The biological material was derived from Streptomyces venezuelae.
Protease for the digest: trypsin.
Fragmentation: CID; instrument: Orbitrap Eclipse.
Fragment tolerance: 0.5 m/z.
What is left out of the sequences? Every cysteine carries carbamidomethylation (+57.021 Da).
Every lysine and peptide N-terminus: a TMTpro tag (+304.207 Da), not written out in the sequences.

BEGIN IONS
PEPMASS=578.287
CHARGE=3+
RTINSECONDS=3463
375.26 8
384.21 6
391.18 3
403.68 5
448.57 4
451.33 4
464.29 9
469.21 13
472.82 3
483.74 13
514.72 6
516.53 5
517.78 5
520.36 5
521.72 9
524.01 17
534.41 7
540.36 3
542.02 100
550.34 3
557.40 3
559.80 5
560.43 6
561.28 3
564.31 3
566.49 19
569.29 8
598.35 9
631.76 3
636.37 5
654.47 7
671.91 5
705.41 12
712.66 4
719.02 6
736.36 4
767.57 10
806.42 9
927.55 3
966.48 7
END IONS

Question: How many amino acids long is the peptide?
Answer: 12 residues long.

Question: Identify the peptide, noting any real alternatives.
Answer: TFTICTGQEESR [0.99]

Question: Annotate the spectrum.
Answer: 391.18: y3; 403.68: y7²⁺; 464.29: b5²⁺; 483.74: y8²⁺; 520.36: y4; 540.36: y9²⁺; 598.35: b8-H2O²⁺; 654.47: b3; 671.91: b9²⁺; 705.41: y6; 767.57: b4; 806.42: y7; 927.55: b5; 966.48: y8

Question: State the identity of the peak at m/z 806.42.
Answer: The peak at m/z 806.42 is the ion y7, which here means the last 7 residues (TGQEESR), charge 1+.

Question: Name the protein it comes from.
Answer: Methionine synthase (metH, A0A5P2B8V5), residues 525 to 536.

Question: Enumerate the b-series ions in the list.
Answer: b3, b4, b5 and b9.

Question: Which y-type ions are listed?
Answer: y3, y4, y6, y7, y8 and y9.